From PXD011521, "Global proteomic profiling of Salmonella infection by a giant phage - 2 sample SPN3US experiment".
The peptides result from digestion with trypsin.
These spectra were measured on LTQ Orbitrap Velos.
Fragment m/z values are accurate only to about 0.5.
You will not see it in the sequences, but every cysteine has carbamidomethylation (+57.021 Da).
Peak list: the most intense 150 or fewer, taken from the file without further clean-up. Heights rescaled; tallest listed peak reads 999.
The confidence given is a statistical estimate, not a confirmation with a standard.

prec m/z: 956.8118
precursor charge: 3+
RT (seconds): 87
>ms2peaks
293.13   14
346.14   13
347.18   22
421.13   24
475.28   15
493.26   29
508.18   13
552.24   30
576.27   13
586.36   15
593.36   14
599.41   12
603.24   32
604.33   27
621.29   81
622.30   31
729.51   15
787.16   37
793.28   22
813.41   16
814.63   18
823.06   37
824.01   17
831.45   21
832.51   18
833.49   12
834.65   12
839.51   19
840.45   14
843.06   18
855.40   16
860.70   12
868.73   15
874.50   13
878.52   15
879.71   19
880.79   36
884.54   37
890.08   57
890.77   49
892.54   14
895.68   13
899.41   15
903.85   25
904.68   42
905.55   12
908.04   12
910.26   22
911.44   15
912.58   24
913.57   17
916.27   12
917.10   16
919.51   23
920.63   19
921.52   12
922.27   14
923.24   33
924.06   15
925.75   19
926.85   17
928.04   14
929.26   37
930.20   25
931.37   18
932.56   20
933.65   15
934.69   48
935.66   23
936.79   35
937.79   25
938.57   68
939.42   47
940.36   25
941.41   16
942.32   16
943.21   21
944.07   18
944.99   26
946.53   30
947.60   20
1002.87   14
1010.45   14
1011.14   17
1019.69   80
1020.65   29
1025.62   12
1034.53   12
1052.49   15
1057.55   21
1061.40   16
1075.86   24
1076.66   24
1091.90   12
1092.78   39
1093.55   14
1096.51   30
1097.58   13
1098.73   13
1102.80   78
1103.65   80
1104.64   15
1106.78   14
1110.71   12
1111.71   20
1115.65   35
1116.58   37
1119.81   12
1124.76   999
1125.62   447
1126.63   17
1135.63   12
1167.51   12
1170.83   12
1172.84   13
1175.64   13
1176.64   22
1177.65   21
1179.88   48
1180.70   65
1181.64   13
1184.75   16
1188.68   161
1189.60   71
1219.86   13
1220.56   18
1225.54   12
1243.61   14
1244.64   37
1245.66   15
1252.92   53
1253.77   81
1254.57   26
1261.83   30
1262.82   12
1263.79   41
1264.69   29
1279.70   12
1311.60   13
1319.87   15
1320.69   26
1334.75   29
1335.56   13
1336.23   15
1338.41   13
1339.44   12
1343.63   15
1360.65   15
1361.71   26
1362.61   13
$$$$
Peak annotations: 347.18 y3, 493.26 b4, 621.29 b5, 823.06 y15++, 831.45 b7, 904.68 y16++, 938.57 y8, 939.42 y8 M+1, 1019.69 y18++, 1096.51 y10, 1097.58 y10 M+1, 1124.76 y20++, 1261.83 b22++, 1334.75 y23++, 1361.71 b24++
Best hit: LSYEQPIETYSTNVM[+15.9949]GTVHLLETVK, 99%
Modifications: oxidation on M15 | Share of listed intensity explained: 30% | Bonds covered: 10 of 24 | Measured neutral mass: 2867.414 Da | Order taken from the database: L1-S2, Y3-E4, P6-I7, E8-T9, S11-M15, G16-T17, V18-E22, T23-V24